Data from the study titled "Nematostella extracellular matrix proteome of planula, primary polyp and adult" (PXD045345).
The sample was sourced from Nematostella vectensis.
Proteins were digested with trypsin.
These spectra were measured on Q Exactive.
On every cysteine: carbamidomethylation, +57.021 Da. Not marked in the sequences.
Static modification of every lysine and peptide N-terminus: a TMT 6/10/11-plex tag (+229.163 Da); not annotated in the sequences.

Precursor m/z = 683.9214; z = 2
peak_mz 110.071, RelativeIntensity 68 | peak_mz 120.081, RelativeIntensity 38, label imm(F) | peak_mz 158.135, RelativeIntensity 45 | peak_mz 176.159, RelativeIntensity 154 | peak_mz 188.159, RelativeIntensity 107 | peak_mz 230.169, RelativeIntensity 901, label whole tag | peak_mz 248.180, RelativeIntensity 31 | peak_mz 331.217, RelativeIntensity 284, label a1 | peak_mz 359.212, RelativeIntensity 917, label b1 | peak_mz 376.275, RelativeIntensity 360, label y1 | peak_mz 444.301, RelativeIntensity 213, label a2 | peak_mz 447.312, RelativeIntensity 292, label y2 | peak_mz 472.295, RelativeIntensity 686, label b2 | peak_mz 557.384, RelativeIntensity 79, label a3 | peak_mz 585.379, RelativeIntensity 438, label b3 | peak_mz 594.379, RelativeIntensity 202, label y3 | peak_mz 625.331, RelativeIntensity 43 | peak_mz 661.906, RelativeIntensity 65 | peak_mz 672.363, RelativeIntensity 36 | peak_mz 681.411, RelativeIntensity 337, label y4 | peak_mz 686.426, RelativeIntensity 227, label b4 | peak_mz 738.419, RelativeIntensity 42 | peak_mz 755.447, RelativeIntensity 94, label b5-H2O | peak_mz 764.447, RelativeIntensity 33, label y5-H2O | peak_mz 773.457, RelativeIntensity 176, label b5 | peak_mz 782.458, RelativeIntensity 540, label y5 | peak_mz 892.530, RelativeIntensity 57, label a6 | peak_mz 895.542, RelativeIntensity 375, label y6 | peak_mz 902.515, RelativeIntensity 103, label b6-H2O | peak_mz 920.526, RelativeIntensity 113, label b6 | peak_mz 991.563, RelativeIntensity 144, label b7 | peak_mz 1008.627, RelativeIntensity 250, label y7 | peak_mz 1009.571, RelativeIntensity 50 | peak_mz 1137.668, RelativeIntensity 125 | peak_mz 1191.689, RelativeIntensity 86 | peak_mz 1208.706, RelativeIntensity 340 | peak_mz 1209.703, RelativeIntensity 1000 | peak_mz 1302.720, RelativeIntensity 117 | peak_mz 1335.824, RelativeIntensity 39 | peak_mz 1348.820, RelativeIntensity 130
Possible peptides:
1) EIITSFAK (99%)
Modified residues: only the fixed ones
Molecular formula: C58[13C]8H109N11[15N]2O17
Calculated mass: 1365.8273 Da
Precursor error: +0.7 ppm
Cleavages seen: 7 of 7
Protein match: Uncharacterized protein (NEMVEDRAFT_v1g242498, A7S309)
Protein positions: 109-116
Measured neutral mass: 1365.828 Da
Stretches of unproven order: none